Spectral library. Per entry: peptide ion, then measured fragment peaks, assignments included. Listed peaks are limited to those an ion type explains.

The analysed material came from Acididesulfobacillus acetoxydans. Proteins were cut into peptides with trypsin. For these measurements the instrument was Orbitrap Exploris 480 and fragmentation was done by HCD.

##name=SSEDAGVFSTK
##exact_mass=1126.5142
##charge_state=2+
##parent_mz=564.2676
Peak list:
- 101.072(6) (internal AG-CO)
- 102.056(51) (imm(E))
- 120.082(6) (imm(F))
- 129.066(23) (internal AG)
- 129.103(57) (y1-H2O)
- 130.087(9) (y1-NH3)
- 147.077(60) (a2)
- 147.114(20) (y1)
- 157.061(24) (b2-H2O)
- 175.072(47) (b2)
- 189.087(12) (internal ST)
- 199.072(11) (internal SE-H2O)
- 217.083(18) (internal SE)
- 227.067(7) (internal ED-H2O)
- 245.078(13) (internal ED)
- 248.161(16) (y2)
- 286.105(28) (b3-H2O)
- 332.111(13) (internal SED)
- 335.194(34) (y3)
- 401.133(6) (b4-H2O)
- 419.143(10) (b4)
- 464.255(6) (y4-H2O)
- 482.264(59) (y4)
- 555.265(15) (p-H2O++)
- 581.333(14) (y5)
- 638.354(77) (y6)
- 709.392(68) (y7)
- 806.413(5) (y8-H2O)
- 824.419(100) (y8)
- 935.458(16) (y9-H2O)
- 953.463(66) (y9)
- 1040.498(8) (y10)
$$$$
Confidence: 99%

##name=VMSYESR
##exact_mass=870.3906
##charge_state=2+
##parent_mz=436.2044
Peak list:
- 104.054(13) (imm(M))
- 112.088(7) (imm(R-NH3))
- 136.076(27) (imm(Y))
- 175.120(28) (y1)
- 203.123(44) (a2)
- 231.118(7) (b2)
- 262.154(11) (y2)
- 554.260(10) (y4)
- 641.292(100) (y5)
$$$$
Confidence: 98%

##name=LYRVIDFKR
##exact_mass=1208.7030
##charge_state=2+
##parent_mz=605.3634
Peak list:
- 101.108(16) (imm(K))
- 120.081(34) (imm(F))
- 136.077(14) (imm(Y))
- 175.119(81) (y1)
- 249.164(12) (a2)
- 416.235(11) (b3-NH3)
- 433.261(21) (b3)
- 450.285(80) (y3)
- 515.303(10) (b4-NH3)
- 596.846(75) (p-NH3++)
- 678.400(11) (y5)
- 760.441(100) (b6)
- 777.476(18) (y6)
- 1035.611(44) (b8)
$$$$
Confidence: 95%

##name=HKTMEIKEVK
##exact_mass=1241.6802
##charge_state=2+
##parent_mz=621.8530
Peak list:
- 110.072(73) (imm(H))
- 129.103(100) (y1-H2O)
- 130.086(8) (y1-NH3)
- 147.113(34) (y1)
- 246.182(19) (y2)
- 248.152(14) (b2-H2O)
- 266.162(43) (b2)
- 357.218(12) (y3-H2O)
- 475.220(7) (internal TMEI)
- 490.254(7) (b8-H2O++)
- 499.263(21) (b8++)
- 548.796(22) (b9++)
- 553.319(12) (y9++)
- 612.850(40) (p-H2O++)
- 613.334(23) (p-NH3++)
- 627.290(8) (b5)
- 876.489(17) (y7)
- 959.522(16) (y8-H2O)
- 977.542(87) (y8)
- 979.515(10) (b8-H2O)
- 1105.626(25) (y9)
$$$$
Confidence: 99%